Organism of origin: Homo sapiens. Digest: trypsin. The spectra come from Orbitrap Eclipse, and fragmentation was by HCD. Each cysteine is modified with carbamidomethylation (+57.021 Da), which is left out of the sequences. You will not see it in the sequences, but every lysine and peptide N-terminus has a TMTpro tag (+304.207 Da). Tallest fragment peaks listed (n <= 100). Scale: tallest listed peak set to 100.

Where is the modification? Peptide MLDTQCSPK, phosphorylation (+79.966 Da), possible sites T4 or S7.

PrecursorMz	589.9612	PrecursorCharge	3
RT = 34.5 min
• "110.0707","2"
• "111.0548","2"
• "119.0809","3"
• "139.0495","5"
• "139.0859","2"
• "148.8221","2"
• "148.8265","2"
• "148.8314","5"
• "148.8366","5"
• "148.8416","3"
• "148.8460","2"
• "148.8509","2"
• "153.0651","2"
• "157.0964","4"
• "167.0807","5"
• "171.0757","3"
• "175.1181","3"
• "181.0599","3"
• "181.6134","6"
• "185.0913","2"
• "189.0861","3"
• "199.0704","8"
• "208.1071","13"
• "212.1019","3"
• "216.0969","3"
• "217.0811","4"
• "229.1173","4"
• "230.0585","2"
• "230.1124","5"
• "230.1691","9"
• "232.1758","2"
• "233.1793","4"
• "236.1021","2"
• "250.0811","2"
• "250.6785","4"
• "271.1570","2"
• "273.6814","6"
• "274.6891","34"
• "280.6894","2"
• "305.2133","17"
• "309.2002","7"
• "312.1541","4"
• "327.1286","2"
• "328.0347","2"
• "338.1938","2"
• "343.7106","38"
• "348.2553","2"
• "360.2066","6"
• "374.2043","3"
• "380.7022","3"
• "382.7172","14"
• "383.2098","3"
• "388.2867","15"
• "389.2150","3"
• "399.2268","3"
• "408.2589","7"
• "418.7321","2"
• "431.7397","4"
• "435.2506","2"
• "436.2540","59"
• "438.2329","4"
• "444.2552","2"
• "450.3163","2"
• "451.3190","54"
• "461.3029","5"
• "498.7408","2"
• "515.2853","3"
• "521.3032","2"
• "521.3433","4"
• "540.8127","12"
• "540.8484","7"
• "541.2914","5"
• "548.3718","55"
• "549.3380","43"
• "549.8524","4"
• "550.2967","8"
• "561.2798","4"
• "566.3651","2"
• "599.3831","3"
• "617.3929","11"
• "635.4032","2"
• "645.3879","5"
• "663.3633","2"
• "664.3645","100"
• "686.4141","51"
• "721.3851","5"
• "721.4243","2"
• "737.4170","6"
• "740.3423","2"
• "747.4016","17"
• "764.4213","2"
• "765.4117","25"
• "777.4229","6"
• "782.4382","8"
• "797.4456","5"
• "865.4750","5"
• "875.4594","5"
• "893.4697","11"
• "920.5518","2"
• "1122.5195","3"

site: S7 | peptide: MLDTQCS[+79.9663]PK. Supporting ion data: b4+ at 765.4117 and b5+ at 893.4697. Fit: S7, not T4.

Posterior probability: 99%
Annotation:
  664.3645 b3+
  436.2540 b1+
  548.3718 y2+
  451.3190 y1+
  549.3380 b2+
  274.6891 y2++
  765.4117 b4+
  305.2133 whole tag
  747.4016 b4-H2O+
  893.4697 b5+
  617.3929 y3-H3PO4+
  199.0704 int DT-H2O
  408.2589 a1+
  309.2002 y3-H3PO4++
  777.4229 y4-H3PO4+
  737.4170 a4+
  865.4750 a5+
  230.1124 int TQ
  875.4594 b5-H2O+
  521.3433 a2+
  217.0811 int DT
  229.1173 int LD
  561.2798 y7-H3PO4++
  189.0861 int DT-CO
  212.1019 int TQ-H2O
  389.2150 y4-H3PO4++
  1122.5195 b7-H3PO4+
  328.0347 int CS[+79.9663]